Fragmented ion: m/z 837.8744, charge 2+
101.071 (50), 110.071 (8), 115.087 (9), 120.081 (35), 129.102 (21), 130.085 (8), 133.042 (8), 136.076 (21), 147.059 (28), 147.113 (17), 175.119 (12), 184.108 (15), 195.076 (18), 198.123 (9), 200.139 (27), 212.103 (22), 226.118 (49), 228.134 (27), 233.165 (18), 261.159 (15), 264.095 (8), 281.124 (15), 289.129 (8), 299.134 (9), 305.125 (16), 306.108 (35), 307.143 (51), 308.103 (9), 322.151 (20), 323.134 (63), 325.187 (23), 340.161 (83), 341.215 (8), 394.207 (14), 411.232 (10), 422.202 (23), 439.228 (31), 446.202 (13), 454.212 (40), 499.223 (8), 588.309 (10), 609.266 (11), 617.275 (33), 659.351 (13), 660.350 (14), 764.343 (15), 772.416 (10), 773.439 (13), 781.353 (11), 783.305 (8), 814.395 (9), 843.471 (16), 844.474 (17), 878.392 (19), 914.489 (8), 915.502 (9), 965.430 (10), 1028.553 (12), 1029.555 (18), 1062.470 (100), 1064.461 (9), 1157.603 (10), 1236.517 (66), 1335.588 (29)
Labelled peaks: y1 (147.113); y2 (307.143); y3 (454.212); y4 (617.275); y5 (764.343); y6 (878.392); y8 (1062.470); y9 (1236.517); y10 (1335.588); b2 (212.103); b3 (340.161); b4 (439.228); y1-H2O (129.102); y1-NH3 (130.085); b2-NH3 (195.076); b3-H2O (322.151); b3-NH3 (323.134); b4-NH3 (422.202); a2 (184.108); a4 (411.232); PQ-CO internal (198.123); QV-CO internal (200.139); PQ internal (226.118); QV internal (228.134); PSN-H2O internal (281.124); PSN internal (299.134); PQV internal (325.187); PSNF internal (446.202); PSNFY internal (609.266); immonium Q (101.071); immonium F (120.081); immonium C(cam) (133.042); immonium Y (136.076)
Ranked matches:
- NPQVC[+71.0371]PSNFYFC[+57.0215]K [strong]
Modified residues: propionamide on C5 and carbamidomethylation on C12
Formula: C75H107N19O21S2
Theoretical neutral mass: 1673.7330 Da
Explained intensity: 71%
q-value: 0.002
Precursor neutral mass: 1673.734 Da
Stretches of unproven order: N1-P2, P6-S7

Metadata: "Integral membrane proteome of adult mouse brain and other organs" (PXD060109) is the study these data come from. Taxon: Mus musculus. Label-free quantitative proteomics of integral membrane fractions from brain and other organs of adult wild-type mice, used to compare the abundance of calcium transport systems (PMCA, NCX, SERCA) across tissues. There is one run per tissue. Experimental condition: genotype: wild type; material: bladder; extract: integral membrane fraction (carbonate-extracted); time: adult. Protease: trypsin.